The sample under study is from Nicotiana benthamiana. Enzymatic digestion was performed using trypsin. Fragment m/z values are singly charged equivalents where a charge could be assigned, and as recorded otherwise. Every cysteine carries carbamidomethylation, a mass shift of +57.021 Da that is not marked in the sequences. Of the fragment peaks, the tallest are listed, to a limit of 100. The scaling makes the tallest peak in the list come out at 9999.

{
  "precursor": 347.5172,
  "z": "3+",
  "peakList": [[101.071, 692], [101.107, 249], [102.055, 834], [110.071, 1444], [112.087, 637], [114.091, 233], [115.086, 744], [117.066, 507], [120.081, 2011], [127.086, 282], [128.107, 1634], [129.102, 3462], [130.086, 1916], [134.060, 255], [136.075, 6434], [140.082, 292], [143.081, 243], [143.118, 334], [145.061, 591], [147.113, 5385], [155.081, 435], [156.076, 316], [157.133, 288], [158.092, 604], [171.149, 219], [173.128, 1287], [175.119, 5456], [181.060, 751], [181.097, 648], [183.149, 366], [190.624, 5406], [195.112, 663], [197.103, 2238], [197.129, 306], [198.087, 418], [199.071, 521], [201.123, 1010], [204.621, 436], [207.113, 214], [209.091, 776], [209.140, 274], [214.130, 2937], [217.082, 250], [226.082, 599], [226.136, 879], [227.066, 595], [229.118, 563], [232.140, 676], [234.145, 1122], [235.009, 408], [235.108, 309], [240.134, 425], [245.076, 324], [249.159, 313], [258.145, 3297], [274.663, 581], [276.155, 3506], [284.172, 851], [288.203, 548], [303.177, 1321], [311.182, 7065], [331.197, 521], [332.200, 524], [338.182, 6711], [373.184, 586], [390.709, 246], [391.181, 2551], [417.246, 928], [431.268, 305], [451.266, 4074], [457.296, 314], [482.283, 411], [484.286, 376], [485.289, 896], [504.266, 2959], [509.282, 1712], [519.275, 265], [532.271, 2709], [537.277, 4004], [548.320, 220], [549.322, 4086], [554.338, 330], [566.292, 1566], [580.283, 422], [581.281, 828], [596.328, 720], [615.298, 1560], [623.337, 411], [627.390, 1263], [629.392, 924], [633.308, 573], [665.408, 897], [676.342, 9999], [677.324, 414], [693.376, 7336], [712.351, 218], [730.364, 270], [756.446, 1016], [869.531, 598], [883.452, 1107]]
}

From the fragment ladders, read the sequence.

Precursor record: m/z 347.5172 | charge 3+ | neutral mass 1039.530 Da.

y-ion ladder, read starting at the C-terminus, from H2O plus a proton (19.018):
y1 147.113: +128.095 = K
y2 276.155: +129.042 = E
y3 391.181: +115.026 = D
y4 504.266: +113.085 = L/I
y5 633.308: +129.042 = E
y6 730.364: +97.056 = P
What remains between the final y ion and the whole peptide (MH+)? 310.17 = a gap (residues unknown)

We read the b series from the N-terminus, starting from a proton (1.007):
b2 214.130: +213.123 = possibly G + R, or N + V (order not shown)
b3 311.182: +97.052 = P
b5 537.277: +226.095 = possibly E + P (order not shown)

Together the steps give <213.123>PPELDEK, with each open stretch written as its mass. I and L are not distinguished.

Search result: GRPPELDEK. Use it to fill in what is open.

213.123 Da is GR, whose residues add up to 213.123.
Whole peptide: calculated 1039.530 Da, measured 1039.530.

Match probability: 99%
Fragment assignments:
101.107  imm. K
102.055  imm. E
112.087  imm. R-NH3
129.102  y1-H2O
130.086  y1-NH3
147.113  y1
197.103  b2-NH3
204.621  b4++
214.130  b2
258.145  y2-H2O
276.155  y2
311.182  b3
391.181  y3
504.266  y4
509.282  a5
537.277  b5
615.298  y5-H2O
633.308  y5
712.351  y6-H2O
730.364  y6